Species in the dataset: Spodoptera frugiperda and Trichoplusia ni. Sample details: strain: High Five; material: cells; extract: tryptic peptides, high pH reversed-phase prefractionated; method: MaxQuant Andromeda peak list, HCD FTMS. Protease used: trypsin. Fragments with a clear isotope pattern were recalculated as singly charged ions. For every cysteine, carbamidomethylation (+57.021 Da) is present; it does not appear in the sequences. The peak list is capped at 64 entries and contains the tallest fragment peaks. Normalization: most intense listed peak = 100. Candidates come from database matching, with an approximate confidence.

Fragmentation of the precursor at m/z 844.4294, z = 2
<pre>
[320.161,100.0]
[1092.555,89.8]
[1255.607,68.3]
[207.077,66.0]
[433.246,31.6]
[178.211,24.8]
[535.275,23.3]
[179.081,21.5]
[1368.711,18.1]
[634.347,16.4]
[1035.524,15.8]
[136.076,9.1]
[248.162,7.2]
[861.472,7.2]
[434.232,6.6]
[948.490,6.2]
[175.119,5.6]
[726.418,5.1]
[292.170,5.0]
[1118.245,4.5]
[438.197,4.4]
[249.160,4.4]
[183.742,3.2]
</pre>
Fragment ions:
ion	m/z
y2	248.162
y4	434.232
y5	535.275
y6	634.347
y8	861.472
y9	948.490
y10	1035.524
y11	1092.555
y12	1255.607
y13	1368.711
b1	207.077
b2	320.161
b3	433.246
a1	179.081
a2	292.170
Y immonium	136.076
Ranking:
- [+43.0058]-YILYGSSNIVTGETK (85%)
- none of these (15%)
Monoisotopic mass: 1686.8465 Da
Precursor error: -1.3 ppm
Bond coverage: 11 of 14
Precursor neutral mass: 1686.844 Da
Stretches of unproven order: N8-I9, G12-E13, T14-K15